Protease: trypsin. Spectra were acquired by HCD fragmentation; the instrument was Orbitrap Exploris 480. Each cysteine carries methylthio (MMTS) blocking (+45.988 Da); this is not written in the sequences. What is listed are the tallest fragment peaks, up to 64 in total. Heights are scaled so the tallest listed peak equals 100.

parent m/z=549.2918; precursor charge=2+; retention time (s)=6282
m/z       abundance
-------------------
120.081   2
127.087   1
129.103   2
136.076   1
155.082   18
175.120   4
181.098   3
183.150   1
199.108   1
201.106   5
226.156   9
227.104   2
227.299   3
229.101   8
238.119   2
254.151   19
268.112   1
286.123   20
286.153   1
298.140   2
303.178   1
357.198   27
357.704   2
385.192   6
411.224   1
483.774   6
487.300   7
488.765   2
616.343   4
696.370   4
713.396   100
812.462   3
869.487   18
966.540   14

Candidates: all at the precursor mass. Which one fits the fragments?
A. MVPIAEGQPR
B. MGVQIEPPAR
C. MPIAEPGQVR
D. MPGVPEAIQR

Option: D; peptide: MPGVPEAIQR. Matched b and y ion counts: 3 for A, 3 for B, 5 for C and 13 for D.

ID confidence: near certain
Matched peaks: internal PG-CO at 127.087, internal PG at 155.082, y1 at 175.120, internal PE-CO at 199.108, a2 at 201.106, internal PE at 227.104, b2 at 229.101, internal PGV at 254.151, b3-H2O at 268.112, b3 at 286.123, y2-NH3 at 286.153, internal PEA at 298.140, y2 at 303.178, y6++ at 357.198, b4 at 385.192, internal PEAI at 411.224, y9++ at 483.774, y4 at 487.300, y5 at 616.343, y6-NH3 at 696.370, y6 at 713.396, y7 at 812.462, y8 at 869.487, y9 at 966.540